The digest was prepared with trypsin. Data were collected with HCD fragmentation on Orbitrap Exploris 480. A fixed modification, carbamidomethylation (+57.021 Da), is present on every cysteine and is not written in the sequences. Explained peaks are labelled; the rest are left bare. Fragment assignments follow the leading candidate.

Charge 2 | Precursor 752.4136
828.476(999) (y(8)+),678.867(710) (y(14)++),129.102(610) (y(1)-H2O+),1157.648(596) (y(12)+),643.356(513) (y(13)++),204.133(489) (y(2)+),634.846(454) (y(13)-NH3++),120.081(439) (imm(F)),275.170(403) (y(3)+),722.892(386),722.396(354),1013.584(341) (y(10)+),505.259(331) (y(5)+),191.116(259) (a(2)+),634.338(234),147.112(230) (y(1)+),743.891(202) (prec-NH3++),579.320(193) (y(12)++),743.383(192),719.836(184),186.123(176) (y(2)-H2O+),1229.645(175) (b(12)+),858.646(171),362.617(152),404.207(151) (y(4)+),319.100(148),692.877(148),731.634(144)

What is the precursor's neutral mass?
Using (m/z − 1.00728) × 2, the mass is 1502.813 Da.

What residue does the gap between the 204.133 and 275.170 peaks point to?
With a residue mass of 71.037, alanine (A) matches the gap of 71.037.

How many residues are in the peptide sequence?
The peptide is 15 residues long.

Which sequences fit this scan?
FAQGSGKPIITEAGK
How sure: very high
Other candidates: none found

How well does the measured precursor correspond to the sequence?
The theoretical value, m/z 752.4119, yields a relative error of +2.2 ppm.

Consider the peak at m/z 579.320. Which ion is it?
Ion: y(12)++. m/z: 579.320. Corresponds to the last 12 residues (GSGKPIITEAGK), charge 2+.

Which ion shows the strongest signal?
The ion y(8)+ gives the peak at m/z 828.476; it corresponds to the last 8 residues (PIITEAGK), charge 1+.

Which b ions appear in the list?
b12.